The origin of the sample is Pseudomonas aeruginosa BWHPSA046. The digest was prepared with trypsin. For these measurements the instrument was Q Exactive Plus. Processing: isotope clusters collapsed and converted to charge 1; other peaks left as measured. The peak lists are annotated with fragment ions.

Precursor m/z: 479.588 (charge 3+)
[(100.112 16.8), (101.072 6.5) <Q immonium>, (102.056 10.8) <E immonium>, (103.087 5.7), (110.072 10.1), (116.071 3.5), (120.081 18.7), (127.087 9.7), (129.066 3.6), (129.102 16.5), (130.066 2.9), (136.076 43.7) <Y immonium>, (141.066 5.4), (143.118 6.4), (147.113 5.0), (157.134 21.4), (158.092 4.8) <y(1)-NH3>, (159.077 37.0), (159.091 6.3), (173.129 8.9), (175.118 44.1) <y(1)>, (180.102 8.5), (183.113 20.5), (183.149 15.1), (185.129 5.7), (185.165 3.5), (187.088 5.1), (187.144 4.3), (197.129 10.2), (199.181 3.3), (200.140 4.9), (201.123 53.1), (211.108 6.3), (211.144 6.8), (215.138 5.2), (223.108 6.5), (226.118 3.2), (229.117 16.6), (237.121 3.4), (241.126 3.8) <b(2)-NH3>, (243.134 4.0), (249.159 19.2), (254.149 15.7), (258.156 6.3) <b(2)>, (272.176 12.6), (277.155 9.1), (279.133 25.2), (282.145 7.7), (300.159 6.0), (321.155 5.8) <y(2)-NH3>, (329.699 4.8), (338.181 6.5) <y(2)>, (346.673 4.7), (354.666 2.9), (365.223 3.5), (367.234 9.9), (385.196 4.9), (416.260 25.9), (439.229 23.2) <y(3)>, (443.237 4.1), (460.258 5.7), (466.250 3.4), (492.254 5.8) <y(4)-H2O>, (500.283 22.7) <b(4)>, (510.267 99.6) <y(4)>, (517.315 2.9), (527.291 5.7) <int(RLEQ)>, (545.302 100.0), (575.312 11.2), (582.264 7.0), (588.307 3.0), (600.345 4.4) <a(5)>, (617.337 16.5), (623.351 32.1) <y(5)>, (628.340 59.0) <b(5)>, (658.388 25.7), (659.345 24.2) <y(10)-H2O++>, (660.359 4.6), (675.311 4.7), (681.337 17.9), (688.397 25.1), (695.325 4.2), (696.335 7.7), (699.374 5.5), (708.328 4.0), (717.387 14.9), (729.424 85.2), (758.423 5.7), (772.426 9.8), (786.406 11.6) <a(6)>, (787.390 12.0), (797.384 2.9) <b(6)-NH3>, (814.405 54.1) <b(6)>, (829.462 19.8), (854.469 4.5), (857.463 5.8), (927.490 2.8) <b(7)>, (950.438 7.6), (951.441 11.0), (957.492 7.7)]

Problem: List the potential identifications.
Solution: TRLEQE[+57.0215]IATYR (fairly high)